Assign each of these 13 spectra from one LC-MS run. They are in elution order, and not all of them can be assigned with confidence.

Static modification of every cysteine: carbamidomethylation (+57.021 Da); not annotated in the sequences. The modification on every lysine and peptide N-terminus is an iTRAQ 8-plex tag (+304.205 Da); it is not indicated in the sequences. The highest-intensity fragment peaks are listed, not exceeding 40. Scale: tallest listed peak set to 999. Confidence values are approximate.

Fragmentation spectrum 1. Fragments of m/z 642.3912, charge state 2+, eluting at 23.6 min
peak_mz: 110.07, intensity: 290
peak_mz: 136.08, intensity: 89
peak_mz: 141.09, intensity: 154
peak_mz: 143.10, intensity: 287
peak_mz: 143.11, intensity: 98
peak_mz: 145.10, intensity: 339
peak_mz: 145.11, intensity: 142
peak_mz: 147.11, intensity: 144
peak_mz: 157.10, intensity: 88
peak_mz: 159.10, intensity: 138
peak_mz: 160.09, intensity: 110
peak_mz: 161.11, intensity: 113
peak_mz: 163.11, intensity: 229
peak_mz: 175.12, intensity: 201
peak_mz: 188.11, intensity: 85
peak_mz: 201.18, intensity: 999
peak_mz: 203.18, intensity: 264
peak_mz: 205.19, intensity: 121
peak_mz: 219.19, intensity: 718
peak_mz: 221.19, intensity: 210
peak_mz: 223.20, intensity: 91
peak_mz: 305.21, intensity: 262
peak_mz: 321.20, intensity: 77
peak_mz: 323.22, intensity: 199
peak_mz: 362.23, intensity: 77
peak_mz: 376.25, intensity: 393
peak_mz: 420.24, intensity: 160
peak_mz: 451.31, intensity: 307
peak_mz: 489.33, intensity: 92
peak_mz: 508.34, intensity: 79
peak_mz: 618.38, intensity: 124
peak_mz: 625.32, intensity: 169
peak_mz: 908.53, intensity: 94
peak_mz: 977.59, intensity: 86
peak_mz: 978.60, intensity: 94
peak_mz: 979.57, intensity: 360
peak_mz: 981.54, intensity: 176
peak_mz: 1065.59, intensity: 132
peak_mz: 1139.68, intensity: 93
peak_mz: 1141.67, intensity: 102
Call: ALEASGK
Probability: 90%
Competing matches: nothing close
Elemental formula: C42[13C]14H98N14[15N]2O17; Precursor neutral mass: 1282.768 Da
Interpreted peaks: cleaved tag = 305.21, b1 = 376.25, y1 = 451.31, b2 = 489.33, y2 = 508.34, b3 = 618.38, y6 = 908.53

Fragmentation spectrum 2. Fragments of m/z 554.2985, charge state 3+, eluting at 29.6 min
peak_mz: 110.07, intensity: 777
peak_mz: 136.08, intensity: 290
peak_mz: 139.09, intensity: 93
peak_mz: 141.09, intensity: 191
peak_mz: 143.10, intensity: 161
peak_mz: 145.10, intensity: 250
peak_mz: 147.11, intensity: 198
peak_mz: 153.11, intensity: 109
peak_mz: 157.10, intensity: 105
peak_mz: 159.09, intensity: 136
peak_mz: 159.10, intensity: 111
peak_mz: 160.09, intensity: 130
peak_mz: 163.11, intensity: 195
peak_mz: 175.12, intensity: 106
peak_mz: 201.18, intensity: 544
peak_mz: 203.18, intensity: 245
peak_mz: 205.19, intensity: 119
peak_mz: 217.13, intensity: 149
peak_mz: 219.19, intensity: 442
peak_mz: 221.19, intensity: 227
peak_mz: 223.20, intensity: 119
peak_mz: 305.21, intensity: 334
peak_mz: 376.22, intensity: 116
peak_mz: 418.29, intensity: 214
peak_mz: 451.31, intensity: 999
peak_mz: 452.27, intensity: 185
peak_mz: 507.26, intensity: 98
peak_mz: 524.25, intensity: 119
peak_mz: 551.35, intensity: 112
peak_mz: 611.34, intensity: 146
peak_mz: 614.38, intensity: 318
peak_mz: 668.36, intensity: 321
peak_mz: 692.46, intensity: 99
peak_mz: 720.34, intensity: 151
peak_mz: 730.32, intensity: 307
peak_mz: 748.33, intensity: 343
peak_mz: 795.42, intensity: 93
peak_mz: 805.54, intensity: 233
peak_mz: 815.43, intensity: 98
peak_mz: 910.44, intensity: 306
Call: FVEDDHYK
Probability: 99%
Competing matches: nothing close
Elemental formula: C62[13C]14H113N17[15N]2O22; Precursor neutral mass: 1659.874 Da
Interpreted peaks: H immonium = 110.07, Y immonium = 136.08, y3++ = 376.22, y1 = 451.31, b6++ = 524.25, b2 = 551.35, y2 = 614.38, b4 = 795.42, b5 = 910.44

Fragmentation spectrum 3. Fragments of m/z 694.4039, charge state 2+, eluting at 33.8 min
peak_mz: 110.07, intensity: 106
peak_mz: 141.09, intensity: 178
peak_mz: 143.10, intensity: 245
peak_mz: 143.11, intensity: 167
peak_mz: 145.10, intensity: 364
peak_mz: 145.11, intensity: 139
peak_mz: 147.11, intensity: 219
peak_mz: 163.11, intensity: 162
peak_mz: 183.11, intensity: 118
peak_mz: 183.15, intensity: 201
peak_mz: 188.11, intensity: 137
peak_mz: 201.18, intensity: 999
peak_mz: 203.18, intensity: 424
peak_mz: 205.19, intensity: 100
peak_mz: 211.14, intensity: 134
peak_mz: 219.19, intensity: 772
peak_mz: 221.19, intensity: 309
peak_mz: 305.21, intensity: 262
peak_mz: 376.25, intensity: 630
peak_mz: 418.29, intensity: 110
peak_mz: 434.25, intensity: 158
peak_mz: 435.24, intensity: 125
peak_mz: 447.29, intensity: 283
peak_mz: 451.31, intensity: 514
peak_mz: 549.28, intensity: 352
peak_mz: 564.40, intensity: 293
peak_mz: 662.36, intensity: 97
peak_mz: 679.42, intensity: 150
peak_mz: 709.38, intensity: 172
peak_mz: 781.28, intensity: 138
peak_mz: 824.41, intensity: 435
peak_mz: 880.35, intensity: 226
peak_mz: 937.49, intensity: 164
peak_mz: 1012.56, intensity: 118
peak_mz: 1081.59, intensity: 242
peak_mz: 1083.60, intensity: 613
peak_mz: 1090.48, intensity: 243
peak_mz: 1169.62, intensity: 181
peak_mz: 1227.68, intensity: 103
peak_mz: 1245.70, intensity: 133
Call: AAFDDIK
Probability: 98%
Competing matches: nothing close
Elemental formula: C49[13C]14H102N14[15N]2O18; Precursor neutral mass: 1386.793 Da
Interpreted peaks: b1 = 376.25, b2 = 447.29, y1 = 451.31, y2 = 564.40, y3 = 679.42, b4 = 709.38, b5 = 824.41, b6 = 937.49, y6 = 1012.56

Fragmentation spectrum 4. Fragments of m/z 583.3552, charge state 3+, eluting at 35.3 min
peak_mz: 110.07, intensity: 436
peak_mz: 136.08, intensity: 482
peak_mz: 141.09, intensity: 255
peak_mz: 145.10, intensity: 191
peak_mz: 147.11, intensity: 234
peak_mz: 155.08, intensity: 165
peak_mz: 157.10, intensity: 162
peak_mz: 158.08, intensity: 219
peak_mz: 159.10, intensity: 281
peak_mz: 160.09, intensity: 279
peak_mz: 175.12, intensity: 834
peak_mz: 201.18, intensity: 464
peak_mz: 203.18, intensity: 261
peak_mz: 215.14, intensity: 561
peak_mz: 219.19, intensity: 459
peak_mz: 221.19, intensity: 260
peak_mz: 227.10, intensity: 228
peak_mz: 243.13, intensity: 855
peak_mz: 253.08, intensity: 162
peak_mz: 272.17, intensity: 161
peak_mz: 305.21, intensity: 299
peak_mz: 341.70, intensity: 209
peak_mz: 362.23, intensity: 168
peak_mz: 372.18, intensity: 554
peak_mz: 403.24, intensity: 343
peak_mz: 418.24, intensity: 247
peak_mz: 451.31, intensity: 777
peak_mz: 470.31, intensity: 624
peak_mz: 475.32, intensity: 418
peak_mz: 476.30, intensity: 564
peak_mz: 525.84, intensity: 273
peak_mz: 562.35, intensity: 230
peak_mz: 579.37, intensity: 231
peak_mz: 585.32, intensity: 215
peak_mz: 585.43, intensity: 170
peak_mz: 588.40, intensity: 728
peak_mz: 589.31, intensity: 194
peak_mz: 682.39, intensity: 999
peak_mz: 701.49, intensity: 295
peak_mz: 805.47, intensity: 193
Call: GILIAGNPEQK
Probability: 99%
Competing matches: nothing close
Elemental formula: C64[13C]14H134N20[15N]2O22; Precursor neutral mass: 1747.044 Da
Interpreted peaks: b1 = 362.23, y4++ = 403.24, y1 = 451.31, b2 = 475.32, y2-NH3 = 562.35, y2 = 579.37, b3 = 588.40, b4 = 701.49, y4 = 805.47

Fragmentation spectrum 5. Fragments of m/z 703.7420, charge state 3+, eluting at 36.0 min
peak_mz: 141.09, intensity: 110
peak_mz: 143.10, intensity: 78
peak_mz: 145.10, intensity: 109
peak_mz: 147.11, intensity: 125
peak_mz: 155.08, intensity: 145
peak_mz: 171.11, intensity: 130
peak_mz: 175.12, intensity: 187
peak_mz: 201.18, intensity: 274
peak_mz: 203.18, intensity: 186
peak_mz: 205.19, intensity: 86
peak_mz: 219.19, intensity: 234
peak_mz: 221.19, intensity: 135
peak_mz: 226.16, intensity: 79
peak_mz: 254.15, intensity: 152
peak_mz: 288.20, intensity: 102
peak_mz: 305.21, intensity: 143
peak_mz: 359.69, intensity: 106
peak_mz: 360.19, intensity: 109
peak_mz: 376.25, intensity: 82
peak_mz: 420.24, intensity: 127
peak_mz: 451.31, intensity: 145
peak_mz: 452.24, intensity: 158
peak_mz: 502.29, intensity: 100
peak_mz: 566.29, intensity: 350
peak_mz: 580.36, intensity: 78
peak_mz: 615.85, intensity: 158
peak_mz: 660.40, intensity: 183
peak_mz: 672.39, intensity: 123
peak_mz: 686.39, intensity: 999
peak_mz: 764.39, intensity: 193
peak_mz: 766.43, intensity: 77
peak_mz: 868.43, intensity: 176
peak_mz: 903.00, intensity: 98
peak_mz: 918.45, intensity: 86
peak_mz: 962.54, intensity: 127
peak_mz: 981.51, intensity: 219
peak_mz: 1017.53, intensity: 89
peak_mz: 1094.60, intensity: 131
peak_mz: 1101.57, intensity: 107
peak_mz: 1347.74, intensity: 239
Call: DKYTNLWEK
Probability: 90%
Competing matches: nothing close
Elemental formula: C76[13C]21H153N22[15N]3O26; Precursor neutral mass: 2108.204 Da
Interpreted peaks: cleaved tag = 305.21, b1 = 420.24, y1 = 451.31, y2 = 580.36, b5++ = 615.85, b6++ = 672.39, y3 = 766.43, y6 = 1094.60

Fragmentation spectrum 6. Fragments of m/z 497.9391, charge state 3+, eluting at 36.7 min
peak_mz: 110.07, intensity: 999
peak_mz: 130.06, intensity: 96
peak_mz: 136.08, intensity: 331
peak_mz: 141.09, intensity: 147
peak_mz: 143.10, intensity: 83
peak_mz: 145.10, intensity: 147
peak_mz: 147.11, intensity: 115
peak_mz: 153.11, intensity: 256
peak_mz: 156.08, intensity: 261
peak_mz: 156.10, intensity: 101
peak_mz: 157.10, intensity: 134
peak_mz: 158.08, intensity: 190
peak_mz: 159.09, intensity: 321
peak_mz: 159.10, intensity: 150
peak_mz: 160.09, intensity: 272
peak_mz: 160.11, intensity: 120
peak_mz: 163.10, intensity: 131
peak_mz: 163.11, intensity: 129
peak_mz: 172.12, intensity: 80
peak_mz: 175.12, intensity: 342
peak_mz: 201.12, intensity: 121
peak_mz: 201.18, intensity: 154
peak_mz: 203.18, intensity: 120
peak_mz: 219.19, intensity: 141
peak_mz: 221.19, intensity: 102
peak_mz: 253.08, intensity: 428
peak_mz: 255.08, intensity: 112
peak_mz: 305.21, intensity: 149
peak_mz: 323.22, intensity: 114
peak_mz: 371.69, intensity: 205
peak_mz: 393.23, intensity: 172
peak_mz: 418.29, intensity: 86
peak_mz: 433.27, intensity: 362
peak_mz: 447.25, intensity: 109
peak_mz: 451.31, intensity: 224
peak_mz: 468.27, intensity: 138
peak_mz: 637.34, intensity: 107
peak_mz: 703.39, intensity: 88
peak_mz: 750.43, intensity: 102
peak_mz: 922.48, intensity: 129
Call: QHGDIYLWR
Probability: 99%
Competing matches: nothing close
Elemental formula: C62[13C]7H102N19[15N]O17; Precursor neutral mass: 1490.795 Da
Interpreted peaks: H immonium = 110.07, Y immonium = 136.08, W immonium = 159.09, y1 = 175.12, b4++ = 371.69, b1 = 433.27, y4 = 637.34, y5 = 750.43, y7 = 922.48

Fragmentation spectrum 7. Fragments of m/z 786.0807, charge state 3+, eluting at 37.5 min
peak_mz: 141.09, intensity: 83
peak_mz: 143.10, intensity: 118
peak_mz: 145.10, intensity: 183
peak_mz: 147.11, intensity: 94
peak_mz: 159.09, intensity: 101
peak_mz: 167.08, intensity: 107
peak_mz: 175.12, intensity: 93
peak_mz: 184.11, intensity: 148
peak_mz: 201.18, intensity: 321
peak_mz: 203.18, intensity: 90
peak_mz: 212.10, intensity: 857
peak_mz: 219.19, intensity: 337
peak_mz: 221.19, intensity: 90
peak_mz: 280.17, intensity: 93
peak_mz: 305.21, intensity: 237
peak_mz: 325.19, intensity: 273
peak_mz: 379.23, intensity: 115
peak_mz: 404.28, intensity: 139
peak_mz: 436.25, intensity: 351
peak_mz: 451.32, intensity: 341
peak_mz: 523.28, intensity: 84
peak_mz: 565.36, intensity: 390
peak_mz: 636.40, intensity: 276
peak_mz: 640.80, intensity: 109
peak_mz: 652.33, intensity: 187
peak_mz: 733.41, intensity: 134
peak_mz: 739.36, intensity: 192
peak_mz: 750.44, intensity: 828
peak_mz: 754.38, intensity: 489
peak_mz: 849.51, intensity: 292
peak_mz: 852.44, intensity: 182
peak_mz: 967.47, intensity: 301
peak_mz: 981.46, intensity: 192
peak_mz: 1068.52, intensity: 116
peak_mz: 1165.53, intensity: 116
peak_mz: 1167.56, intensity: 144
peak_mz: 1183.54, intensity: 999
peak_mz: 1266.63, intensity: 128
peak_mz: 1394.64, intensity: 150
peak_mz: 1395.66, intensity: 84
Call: MSESLDTDPNLVNANK
Probability: 99%
Competing matches: nothing close
Elemental formula: C85[13C]14H166N26[15N]2O35S; Precursor neutral mass: 2355.220 Da
Interpreted peaks: internal PN-CO = 184.11, internal PN = 212.10, cleaved tag = 305.21, internal PNL = 325.19, b1 = 436.25, y1 = 451.32, b2 = 523.28, y2 = 565.36, y3 = 636.40, b3 = 652.33, y4-NH3 = 733.41, b4 = 739.36, y4 = 750.44, y5 = 849.51, b5 = 852.44, b6 = 967.47, b7 = 1068.52, b8-H2O = 1165.53, b8 = 1183.54, b10 = 1394.64

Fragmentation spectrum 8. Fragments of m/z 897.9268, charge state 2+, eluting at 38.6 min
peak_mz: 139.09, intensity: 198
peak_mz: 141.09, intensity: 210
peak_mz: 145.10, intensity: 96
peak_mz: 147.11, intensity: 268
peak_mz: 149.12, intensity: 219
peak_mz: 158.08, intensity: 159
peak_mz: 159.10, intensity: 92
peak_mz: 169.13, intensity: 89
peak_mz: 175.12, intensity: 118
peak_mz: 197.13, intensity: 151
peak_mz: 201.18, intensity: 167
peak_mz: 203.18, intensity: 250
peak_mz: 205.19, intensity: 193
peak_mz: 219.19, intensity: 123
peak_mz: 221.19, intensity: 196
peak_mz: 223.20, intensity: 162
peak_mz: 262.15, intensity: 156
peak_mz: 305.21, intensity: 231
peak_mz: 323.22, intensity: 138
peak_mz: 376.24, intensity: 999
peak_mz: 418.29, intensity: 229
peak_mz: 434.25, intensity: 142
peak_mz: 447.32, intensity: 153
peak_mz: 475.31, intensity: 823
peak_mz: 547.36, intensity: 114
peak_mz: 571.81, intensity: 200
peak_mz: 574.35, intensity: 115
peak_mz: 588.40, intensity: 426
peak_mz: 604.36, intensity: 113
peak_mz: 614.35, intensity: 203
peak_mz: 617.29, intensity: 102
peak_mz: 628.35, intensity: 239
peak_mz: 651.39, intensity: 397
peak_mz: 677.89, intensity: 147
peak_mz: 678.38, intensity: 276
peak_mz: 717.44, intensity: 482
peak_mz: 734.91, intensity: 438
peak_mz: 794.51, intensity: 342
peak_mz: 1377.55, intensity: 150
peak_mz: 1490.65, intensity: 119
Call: ISSMEYYPEESR
Probability: 90%
Competing matches: nothing close
Elemental formula: C71[13C]7H119N18[15N]O27S; Precursor neutral mass: 1793.839 Da
Interpreted peaks: y1 = 175.12, y2 = 262.15, b1 = 418.29, b3-H2O = 574.35, y5 = 617.29, y11 = 1377.55

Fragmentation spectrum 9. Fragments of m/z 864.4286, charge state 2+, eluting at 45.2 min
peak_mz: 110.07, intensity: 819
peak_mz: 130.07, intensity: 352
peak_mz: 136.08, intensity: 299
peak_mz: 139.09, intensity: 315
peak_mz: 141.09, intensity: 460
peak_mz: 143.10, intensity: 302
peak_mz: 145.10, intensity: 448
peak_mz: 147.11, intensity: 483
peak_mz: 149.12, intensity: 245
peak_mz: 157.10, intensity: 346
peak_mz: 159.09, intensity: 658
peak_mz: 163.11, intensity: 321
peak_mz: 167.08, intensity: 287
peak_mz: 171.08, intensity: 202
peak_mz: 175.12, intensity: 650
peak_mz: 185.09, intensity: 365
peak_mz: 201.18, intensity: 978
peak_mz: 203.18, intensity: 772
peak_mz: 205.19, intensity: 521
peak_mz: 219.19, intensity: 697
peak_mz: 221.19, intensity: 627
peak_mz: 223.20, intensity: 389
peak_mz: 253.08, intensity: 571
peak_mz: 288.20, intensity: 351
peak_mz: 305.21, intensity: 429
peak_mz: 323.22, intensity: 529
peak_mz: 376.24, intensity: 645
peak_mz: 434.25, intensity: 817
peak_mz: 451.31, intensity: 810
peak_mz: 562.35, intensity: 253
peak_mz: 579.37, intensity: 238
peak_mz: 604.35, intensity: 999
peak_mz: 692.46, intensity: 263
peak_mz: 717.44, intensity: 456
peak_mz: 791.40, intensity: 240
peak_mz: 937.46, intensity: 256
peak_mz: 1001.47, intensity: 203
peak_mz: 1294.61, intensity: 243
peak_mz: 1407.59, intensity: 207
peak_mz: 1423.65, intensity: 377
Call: EIEDELFVCGGR
Probability: 90%
Competing matches: nothing close
Elemental formula: C67[13C]7H118N19[15N]O25S; Precursor neutral mass: 1726.843 Da
Interpreted peaks: y1 = 175.12, b1 = 434.25, b4 = 791.40, y8 = 937.46, y11 = 1294.61

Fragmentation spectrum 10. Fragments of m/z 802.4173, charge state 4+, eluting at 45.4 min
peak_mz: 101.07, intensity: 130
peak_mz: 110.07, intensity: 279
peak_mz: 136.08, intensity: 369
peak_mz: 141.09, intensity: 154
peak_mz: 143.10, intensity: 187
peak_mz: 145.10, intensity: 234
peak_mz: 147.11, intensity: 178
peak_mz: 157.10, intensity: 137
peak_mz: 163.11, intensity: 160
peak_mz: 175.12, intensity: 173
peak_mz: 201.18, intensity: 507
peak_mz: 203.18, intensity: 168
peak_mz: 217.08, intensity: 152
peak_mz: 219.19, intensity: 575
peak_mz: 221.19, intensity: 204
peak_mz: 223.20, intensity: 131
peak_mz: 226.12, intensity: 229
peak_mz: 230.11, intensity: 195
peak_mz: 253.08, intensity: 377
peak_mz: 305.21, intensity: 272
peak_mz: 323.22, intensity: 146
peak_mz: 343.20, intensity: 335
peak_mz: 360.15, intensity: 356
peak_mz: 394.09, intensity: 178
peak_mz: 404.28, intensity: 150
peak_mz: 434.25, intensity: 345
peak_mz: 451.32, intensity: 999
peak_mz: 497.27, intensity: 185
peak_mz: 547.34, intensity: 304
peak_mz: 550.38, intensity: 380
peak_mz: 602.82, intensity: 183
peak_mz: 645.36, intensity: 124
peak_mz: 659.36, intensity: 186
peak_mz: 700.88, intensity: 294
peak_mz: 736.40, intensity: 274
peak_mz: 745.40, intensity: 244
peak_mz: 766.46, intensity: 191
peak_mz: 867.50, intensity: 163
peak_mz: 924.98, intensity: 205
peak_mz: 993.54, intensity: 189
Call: ELPPHDPNITAPFDFQSETSEVK
Probability: 99%
Competing matches: nothing close
Elemental formula: C130[13C]14H220N34[15N]2O46; Precursor neutral mass: 3205.640 Da
Interpreted peaks: Q immonium = 101.07, H immonium = 110.07, internal SE = 217.08, internal PFD = 360.15, b1 = 434.25, y1 = 451.32, b6++ = 497.27, b2 = 547.34, y2 = 550.38, b8++ = 602.82, b9++ = 659.36, b10-H2O++ = 700.88, b11-H2O++ = 736.40, b11++ = 745.40, y4 = 766.46, y5 = 867.50, b14++ = 924.98, b6 = 993.54

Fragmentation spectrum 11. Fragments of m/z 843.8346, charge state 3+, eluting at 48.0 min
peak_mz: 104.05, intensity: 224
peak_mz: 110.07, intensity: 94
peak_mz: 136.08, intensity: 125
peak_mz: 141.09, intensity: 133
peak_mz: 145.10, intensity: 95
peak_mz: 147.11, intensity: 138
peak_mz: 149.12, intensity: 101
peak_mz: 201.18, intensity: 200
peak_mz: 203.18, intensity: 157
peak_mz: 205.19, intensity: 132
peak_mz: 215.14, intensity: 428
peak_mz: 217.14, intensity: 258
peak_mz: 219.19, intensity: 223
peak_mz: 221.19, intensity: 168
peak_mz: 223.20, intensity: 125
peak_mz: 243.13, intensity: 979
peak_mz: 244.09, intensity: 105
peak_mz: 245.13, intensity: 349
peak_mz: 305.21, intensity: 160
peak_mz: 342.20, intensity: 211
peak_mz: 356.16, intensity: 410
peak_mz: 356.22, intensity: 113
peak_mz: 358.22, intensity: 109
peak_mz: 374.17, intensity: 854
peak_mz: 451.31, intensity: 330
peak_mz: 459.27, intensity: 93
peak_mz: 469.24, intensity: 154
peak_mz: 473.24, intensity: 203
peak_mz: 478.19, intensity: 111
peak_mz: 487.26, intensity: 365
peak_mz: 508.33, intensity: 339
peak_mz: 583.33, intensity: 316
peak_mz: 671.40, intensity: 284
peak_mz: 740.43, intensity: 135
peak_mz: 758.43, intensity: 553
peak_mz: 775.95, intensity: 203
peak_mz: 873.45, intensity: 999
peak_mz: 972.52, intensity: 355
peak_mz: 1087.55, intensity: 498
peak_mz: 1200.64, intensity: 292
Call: IEKLEEEAIISSQK
Probability: 60%
Competing matches: nothing close
Precursor neutral mass: 2528.482 Da
Interpreted peaks: y1 = 451.31, b7++ = 740.43, b8++ = 775.95

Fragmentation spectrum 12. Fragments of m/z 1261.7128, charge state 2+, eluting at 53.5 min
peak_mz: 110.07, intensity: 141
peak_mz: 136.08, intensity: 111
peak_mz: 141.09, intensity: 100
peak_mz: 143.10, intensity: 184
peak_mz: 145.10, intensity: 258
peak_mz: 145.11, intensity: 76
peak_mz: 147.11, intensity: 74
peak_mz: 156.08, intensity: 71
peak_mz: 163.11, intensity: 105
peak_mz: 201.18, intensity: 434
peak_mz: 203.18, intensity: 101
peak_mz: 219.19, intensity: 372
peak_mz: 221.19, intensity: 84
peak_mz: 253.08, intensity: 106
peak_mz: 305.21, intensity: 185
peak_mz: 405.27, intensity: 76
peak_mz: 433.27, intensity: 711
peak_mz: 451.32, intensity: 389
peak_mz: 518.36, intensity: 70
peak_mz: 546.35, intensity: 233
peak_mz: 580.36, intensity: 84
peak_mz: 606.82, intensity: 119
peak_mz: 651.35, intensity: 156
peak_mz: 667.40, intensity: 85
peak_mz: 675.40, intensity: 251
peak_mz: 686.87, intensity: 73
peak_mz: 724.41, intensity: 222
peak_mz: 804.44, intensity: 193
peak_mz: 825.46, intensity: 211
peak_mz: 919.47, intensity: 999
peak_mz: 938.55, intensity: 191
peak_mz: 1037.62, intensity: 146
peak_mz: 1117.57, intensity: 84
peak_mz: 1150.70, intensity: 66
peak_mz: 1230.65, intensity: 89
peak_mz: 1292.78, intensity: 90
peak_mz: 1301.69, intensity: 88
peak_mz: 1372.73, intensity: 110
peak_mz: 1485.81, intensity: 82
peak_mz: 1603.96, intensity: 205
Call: QLEEDPTIAAIVLTGSEK
Probability: 99%
Competing matches: nothing close
Elemental formula: C97[13C]14H188N26[15N]2O37; Precursor neutral mass: 2521.411 Da
Interpreted peaks: a1 = 405.27, b1 = 433.27, y1 = 451.32, a2 = 518.36, b2 = 546.35, y2 = 580.36, y3 = 667.40, b3 = 675.40, y4 = 724.41, b4 = 804.44, y5 = 825.46, b5 = 919.47, y6 = 938.55, y7 = 1037.62, b7 = 1117.57, y8 = 1150.70, b8 = 1230.65, y10 = 1292.78, b9 = 1301.69, b10 = 1372.73, b11 = 1485.81, y13 = 1603.96

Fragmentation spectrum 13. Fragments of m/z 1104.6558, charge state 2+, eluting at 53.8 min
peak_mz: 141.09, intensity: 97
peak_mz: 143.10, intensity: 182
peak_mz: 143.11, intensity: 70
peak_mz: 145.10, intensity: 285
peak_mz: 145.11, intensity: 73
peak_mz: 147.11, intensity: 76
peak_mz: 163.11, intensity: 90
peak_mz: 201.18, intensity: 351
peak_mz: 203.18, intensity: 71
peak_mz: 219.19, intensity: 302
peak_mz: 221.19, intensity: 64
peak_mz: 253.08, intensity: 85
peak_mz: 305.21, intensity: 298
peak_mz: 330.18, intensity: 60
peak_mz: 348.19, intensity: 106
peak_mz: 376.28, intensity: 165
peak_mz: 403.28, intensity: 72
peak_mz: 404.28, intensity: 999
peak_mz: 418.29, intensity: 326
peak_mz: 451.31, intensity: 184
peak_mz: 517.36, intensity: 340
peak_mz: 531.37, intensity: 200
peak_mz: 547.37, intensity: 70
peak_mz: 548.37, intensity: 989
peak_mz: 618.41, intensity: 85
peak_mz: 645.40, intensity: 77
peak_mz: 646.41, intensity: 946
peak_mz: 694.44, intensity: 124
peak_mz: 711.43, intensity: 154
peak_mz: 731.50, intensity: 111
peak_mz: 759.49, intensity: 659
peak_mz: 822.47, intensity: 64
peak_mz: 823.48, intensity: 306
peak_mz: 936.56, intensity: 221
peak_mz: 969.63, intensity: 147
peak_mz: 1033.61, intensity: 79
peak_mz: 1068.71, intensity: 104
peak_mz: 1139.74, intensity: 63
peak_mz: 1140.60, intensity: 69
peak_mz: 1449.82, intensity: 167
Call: VLELPIVATEQYPK
Probability: 99%
Competing matches: nothing close
Elemental formula: C89[13C]14H170N22[15N]2O28; Precursor neutral mass: 2207.297 Da
Interpreted peaks: a1 = 376.28, b1 = 404.28, y1 = 451.31, b2 = 517.36, y2 = 548.37, a3 = 618.41, b3 = 646.41, y3 = 711.43, a4 = 731.50, b4 = 759.49, y4-NH3 = 822.47, b6 = 969.63, b7 = 1068.71, b8 = 1139.74, y7 = 1140.60, y10 = 1449.82

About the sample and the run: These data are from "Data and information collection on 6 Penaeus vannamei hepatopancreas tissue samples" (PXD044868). This sample is of Penaeus vannamei origin. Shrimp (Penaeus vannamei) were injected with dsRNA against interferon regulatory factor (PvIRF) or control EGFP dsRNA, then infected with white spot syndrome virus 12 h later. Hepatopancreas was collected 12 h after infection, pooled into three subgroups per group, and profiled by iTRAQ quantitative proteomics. Digestion enzyme: trypsin. Which instrument? Q Exactive HF.